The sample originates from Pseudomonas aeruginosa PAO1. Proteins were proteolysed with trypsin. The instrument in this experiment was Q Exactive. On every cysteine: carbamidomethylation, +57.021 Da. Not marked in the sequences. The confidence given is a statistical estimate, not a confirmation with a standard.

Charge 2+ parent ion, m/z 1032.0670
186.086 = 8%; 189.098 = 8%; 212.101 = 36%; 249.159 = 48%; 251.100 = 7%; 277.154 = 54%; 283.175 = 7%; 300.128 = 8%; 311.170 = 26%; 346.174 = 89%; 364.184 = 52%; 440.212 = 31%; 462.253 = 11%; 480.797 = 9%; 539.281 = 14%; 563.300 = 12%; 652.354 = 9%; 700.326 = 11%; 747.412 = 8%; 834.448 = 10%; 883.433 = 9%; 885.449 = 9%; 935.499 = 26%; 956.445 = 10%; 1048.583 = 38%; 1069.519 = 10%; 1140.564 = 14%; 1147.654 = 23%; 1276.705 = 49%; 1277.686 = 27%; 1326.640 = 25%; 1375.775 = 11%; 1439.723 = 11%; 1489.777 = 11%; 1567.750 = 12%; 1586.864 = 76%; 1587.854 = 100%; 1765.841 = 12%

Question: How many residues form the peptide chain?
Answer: Its length is 19 residues.

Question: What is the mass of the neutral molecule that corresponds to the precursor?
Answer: Multiplying (m/z − 1.00728) by 2 gives a neutral mass of 2062.119 Da.

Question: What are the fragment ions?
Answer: internal PN (212.101) | a2 (249.159) | internal YS (251.100) | b2 (277.154) | internal PNV (311.170) | b3-H2O (346.174) | b3 (364.184) | internal PNVE (440.212) | y4 (462.253) | internal PNVEV (539.281) | y5 (563.300) | y7 (747.412) | y8 (834.448) | y9 (935.499) | y10 (1048.583) | y11 (1147.654) | y12 (1276.705) | y13 (1375.775) | y14 (1489.777) | y15 (1586.864) | y15 iso1 (1587.854)

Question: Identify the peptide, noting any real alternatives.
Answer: LYSLPNVEVITSALTSEVK
Assignment confidence: near certain
Other candidates: none in contention